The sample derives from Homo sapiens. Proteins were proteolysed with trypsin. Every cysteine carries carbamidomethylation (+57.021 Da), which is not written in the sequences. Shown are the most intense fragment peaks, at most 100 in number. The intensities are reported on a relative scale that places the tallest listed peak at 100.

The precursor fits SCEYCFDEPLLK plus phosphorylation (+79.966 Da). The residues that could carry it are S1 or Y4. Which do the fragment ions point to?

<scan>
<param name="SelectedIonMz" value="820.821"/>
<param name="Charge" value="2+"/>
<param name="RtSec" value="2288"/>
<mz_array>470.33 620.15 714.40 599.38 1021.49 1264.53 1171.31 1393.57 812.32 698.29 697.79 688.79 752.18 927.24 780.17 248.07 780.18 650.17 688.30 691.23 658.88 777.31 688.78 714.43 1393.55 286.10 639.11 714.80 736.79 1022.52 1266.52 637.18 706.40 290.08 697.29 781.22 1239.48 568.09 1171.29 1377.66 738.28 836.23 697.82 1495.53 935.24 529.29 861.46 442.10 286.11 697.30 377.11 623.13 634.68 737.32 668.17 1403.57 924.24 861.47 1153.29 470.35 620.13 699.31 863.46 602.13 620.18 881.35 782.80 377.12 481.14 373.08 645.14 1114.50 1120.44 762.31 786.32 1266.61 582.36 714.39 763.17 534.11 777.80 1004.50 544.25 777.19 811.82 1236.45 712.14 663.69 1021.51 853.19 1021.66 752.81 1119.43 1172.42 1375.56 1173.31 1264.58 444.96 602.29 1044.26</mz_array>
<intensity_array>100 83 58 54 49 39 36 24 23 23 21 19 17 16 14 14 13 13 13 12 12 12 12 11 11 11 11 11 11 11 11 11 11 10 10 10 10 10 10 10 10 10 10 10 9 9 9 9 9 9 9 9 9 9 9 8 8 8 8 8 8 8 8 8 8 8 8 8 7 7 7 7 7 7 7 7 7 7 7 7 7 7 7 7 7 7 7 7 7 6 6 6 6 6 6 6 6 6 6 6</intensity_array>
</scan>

Agreement with b2 at 248.07, y9 at 1264.53 and y10 at 1393.57 is found for Y4 but not for S1. Position of the modification: Y4. Written out: SCEY[+79.9663]CFDEPLLK.

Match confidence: secure
Assignments: 470.33 y4, 599.38 y5, 714.40 y6, 861.47 y7, 1021.51 y8, 1264.53 y9, 1393.57 y10, 697.29 y10^2+, 777.31 y11^2+, 248.07 b2, 377.11 b3, 620.15 b4, 780.17 b5, 927.24 b6, 1171.31 b8, 582.36 y5-17, 1375.56 y10-18, 688.78 y10-17^2+, 602.13 b4-18, 1153.29 b8-18, 752.18 a5, 811.82 parent-18^2+, 812.32 parent-17^2+, 373.08 EY[+79.9663] internal